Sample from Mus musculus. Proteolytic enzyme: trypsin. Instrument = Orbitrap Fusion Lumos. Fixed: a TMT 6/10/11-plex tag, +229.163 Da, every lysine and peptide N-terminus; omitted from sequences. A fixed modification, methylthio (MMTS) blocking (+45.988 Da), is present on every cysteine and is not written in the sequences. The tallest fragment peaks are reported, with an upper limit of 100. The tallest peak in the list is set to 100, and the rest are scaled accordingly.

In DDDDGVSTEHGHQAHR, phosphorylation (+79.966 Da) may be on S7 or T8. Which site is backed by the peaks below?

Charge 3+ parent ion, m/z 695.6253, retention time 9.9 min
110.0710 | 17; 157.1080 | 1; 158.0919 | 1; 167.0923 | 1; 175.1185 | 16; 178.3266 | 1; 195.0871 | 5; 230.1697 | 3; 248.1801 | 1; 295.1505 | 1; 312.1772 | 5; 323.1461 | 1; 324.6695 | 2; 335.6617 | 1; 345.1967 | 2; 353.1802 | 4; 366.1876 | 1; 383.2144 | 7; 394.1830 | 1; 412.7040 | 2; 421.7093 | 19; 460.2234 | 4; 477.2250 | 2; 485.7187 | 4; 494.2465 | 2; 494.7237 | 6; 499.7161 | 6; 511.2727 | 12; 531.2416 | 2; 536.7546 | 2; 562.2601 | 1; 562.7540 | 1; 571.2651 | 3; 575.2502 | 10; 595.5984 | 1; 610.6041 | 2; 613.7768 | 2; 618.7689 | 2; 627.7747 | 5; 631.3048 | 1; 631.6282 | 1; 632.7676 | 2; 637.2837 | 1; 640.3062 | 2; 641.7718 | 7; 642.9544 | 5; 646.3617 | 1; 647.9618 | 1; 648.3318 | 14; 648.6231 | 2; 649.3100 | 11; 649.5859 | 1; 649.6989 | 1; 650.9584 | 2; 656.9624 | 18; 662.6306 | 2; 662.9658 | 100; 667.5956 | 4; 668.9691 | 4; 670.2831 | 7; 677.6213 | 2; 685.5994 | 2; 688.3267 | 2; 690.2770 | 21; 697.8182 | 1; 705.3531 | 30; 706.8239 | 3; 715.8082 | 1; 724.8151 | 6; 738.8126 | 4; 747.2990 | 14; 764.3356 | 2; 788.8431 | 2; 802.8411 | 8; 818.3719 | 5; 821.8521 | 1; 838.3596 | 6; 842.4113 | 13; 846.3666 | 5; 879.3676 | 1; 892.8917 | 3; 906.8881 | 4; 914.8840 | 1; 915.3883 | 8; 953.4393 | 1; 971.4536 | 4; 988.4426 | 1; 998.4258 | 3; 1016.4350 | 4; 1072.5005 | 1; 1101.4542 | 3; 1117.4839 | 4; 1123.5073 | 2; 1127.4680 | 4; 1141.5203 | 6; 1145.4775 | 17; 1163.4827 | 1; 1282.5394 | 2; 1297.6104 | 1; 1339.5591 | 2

Take y9²⁺ at 536.7546 and y9 at 1072.5005: this evidence fits S7 and not T8. Site: S7. Peptide: DDDDGVS[+79.9663]TEHGHQAHR.

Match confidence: firm
Interpreted peaks:
imm(H)	110.0710
y1-H2O	157.1080
y1-NH3	158.0919
int. HG-CO	167.0923
y1	175.1185
int. HG	195.0871
tag ion	230.1697
y2-NH3	295.1505
y2	312.1772
int. GHQ	323.1461
y5²⁺	324.6695
b1	345.1967
y6²⁺	353.1802
y3-NH3	366.1876
y3	383.2144
int. GHQA	394.1830
y7²⁺	421.7093
b2	460.2234
y8-H2O²⁺	477.2250
y4-NH3	494.2465
y4	511.2727
y9²⁺	536.7546
y10-H3PO4²⁺	571.2651
b3	575.2502
y5-NH3	631.3048
b10-H3PO4²⁺	641.7718
y5	648.3318
y12-H3PO4²⁺	649.3100
prec-H3PO4³⁺	662.9658
b11-H3PO4²⁺	670.2831
y6-NH3	688.3267
b4	690.2770
y6	705.3531
y13-H3PO4²⁺	706.8239
b12-H3PO4²⁺	738.8126
b5	747.2990
y14-H3PO4²⁺	764.3356
b13-H3PO4²⁺	802.8411
a6	818.3719
y15-H3PO4²⁺	821.8521
b14-H3PO4²⁺	838.3596
y7	842.4113
b6	846.3666
b15-H3PO4²⁺	906.8881
b7-H3PO4	915.3883
y8-H2O	953.4393
y8	971.4536
b8-H3PO4	1016.4350
y9	1072.5005
y10-H3PO4	1141.5203
b9-H3PO4	1145.4775
b10-H3PO4	1282.5394
y12-H3PO4	1297.6104
b11-H3PO4	1339.5591